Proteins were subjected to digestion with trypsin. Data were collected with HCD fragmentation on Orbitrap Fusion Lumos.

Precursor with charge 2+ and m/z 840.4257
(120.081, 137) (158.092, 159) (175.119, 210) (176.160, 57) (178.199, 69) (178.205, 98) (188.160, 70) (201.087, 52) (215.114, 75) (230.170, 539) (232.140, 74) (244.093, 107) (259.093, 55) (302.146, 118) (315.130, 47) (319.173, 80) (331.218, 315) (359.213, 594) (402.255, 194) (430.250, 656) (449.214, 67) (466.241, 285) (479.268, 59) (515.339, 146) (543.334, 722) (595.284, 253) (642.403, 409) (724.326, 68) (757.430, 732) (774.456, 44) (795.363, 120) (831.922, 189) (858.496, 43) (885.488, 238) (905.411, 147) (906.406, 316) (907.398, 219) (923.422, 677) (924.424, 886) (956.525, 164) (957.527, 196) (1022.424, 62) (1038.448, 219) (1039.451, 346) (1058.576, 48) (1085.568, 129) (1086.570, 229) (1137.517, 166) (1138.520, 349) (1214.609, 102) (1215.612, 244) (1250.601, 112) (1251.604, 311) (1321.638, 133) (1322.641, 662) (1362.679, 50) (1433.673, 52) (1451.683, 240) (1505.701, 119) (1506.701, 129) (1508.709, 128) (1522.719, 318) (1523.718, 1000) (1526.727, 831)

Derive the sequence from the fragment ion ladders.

Taking the precursor at m/z 840.4257 with its charge of 2+, we get a neutral mass of 1678.837 Da.

From the C-terminus, the y series, with water plus one proton (19.018) as its origin:
y1 175.119: +156.101 = R
y2 232.140: +57.021 = G
y3 319.173: +87.033 = S
y4 466.241: +147.068 = F
y5 595.284: +129.043 = E
y6 724.326: +129.042 = E
y7 795.363: +71.037 = A
y8 923.422: +128.059 = Q
y9 1038.448: +115.026 = D
y10 1137.517: +99.069 = V
y11 1250.601: +113.084 = L/I
y12 1321.638: +71.037 = A
From: last y ion; to: whole peptide (MH+); difference: 358.21 = E with the terminal +229.16

The b series goes from the N-terminus, and its starting value is a proton (1.007):
b1 359.213: +358.206 = E with the terminal +229.16
b2 430.250: +71.037 = A
b3 543.334: +113.084 = L/I
b4 642.403: +99.069 = V
b5 757.430: +115.027 = D
b6 885.488: +128.058 = Q
b7 956.525: +71.037 = A
b8 1085.568: +129.043 = E
b9 1214.609: +129.041 = E

Matched peptide: [+229.1629]-EALVDQAEEFSGR. Calculated mass: 1678.837 Da. The mass differences alone cannot distinguish L from I.

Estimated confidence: 99%
What each peak is: 175.119 (y1 +R); 232.140 (y2 +G); 319.173 (y3 +S); 466.241 (y4 +F); 595.284 (y5 +E); 724.326 (y6 +E); 795.363 (y7 +A); 923.422 (y8 +Q); 1038.448 (y9 +D); 1137.517 (y10 +V); 1250.601 (y11 +L); 1321.638 (y12 +A); 359.213 (b1 +[+229.1629]-E); 430.250 (b2 +A); 543.334 (b3 +L); 642.403 (b4 +V); 757.430 (b5 +D); 885.488 (b6 +Q); 956.525 (b7 +A); 1085.568 (b8 +E); 1214.609 (b9 +E); 158.092 (y1-NH3); 215.114 (y2-NH3); 302.146 (y3-NH3); 449.214 (y4-NH3); 905.411 (y8-H2O); 331.218 (a1); 402.255 (a2); 515.339 (a3); 201.087 (int AE); 244.093 (int DQ); 259.093 (int EE); 315.130 (int DQA); 120.081 (imm F); 230.170 (cleaved tag); 957.527 (b7+i)